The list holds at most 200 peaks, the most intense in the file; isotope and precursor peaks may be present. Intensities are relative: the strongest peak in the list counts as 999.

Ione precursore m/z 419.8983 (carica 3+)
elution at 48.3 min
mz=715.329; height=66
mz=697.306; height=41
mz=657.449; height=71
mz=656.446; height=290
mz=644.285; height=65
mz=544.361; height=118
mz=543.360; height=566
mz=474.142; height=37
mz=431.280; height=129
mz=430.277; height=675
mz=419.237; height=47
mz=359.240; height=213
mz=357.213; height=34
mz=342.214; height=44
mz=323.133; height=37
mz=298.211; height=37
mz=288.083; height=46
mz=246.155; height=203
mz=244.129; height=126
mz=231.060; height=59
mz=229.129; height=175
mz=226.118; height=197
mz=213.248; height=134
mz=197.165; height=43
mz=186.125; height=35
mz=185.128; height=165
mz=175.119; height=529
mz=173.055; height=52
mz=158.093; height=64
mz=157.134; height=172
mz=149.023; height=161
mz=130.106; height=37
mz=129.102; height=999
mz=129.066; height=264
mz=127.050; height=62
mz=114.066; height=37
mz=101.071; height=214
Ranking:
  AGDDDKIIAIAR, 99%
Monoisotopic mass: 1256.6725 Da; Error: +0.5 ppm; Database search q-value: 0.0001; Neutral mass: 1256.673 Da
Explained peaks: 101.07: a2; 129.07: b2; 157.13: int. IA-CO; 158.09: y1-NH3; 173.06: int. GD; 175.12: y1; 185.13: int. IA; 229.13: y2-NH3; 231.06: int. DD; 244.13: int. DK; 246.16: y2; 288.08: int. GDD; 298.21: int. IIA; 342.21: y3-NH3; 357.21: int. DKI; 359.24: y3; 430.28: y4; 431.28: y4 iso1; 474.14: b5; 543.36: y5; 544.36: y5 iso1; 656.45: y6; 657.45: y6 iso1; 715.33: b7

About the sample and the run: The sample is from Microbacterium sp. LEw-1055. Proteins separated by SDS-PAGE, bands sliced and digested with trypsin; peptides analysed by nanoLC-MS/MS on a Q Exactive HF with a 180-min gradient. Conditions of this sample: strain: Viu22. The peptides result from digestion with trypsin. Note that the instrument was Q Exactive HF.